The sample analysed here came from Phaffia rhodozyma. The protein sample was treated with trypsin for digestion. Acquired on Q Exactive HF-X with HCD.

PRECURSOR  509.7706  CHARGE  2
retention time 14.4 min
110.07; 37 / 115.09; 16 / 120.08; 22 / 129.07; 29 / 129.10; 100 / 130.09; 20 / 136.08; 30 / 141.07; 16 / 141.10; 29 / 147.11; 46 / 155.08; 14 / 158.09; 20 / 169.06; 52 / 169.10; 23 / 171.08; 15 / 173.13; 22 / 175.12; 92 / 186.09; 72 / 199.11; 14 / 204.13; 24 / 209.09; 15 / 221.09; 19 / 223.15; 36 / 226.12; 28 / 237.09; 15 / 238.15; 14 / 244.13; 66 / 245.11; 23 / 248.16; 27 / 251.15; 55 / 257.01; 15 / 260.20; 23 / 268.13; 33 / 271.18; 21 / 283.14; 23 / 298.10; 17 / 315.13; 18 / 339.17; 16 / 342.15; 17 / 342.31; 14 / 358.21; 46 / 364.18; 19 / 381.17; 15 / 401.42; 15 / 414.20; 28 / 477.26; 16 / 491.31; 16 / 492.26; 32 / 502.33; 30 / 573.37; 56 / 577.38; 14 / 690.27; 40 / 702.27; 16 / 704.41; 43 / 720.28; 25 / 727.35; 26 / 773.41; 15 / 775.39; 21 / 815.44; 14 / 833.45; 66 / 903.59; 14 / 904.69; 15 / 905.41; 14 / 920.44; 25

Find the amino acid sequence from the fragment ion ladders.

From precursor m/z 509.7706 and charge 2+, the neutral mass comes to 1017.527 Da.

y series, C-terminal end first, starting from the mass of water plus a proton (19.018):
y1 147.11: +128.09 = K
y2 260.20: +113.09 = L/I
y? 502.33: +242.13 = possibly E + L/I, or K + N
y? 573.37: +71.04 = A
y? 704.41: +131.04 = M
y? 833.45: +129.04 = E
From the end of the y ladder to the whole peptide (MH+): 185.08 = possibly A + N, or G + Q

b fragments, read from the N-terminus, starting with one proton (1.007):
b2 186.09: +185.08 = possibly A + N, or G + Q
b3 315.13: +129.04 = E

What the steps support is (185.08 Da)EMA(242.13 Da)LK; they leave the rest open. Each L may be isoleucine.

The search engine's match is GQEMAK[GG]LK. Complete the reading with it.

185.08: GQ, 185.080 by calculation
242.13: K[GG], 242.138 by calculation
Calculated mass 1017.528 Da; observed 1017.527 Da.

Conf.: 99%
Peak assignments: y1-H2O (129.10); b2 (186.09); y6 (833.45); y4 (573.37); b2-NH3 (169.06); y1 (147.11); y5 (704.41); y3 (502.33); y2 (260.20); y1-NH3 (130.09); a2 (158.09); b3 (315.13); b3-NH3 (298.10); y6-H2O (815.44)